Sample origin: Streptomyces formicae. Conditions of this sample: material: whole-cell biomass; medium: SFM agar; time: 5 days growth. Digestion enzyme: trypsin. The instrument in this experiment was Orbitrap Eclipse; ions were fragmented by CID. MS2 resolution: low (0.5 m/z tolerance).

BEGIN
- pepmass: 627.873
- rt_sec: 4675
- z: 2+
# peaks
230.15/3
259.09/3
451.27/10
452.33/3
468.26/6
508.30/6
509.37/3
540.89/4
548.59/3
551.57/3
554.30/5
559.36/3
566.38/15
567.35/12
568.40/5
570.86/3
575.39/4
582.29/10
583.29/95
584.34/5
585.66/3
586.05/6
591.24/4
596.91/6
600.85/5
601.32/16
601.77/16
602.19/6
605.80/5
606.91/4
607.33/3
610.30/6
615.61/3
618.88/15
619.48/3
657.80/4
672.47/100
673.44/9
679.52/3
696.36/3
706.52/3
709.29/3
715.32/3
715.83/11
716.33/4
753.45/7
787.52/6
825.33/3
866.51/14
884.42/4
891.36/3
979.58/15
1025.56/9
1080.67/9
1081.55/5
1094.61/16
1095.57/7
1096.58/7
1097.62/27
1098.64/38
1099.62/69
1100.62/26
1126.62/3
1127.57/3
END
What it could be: {"(tmtpro)-YDLGLLTR": 0.99}
Modifications: a TMTpro tag on the N-terminus; Monoisotopic mass: 1253.7304 Da; Backbone bonds with an ion: 7 of 7; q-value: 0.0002; From protein: 4-alpha-glucanotransferase (KY5_2788c, A0A291Q8G0); Precursor neutral mass: 1253.731 Da; Residues whose order the peaks leave open: none
Ions assigned: 259.09 (y2-NH3); 468.26 (b1); 559.36 (y5); 583.29 (b2); 584.34 (b2 iso1); 618.88 (prec-H2O^2+); 672.47 (y6); 673.44 (y6 iso1); 696.36 (b3); 753.45 (b4); 787.52 (y7); 866.51 (b5); 979.58 (b6); 1080.67 (b7); 1081.55 (b7 iso1)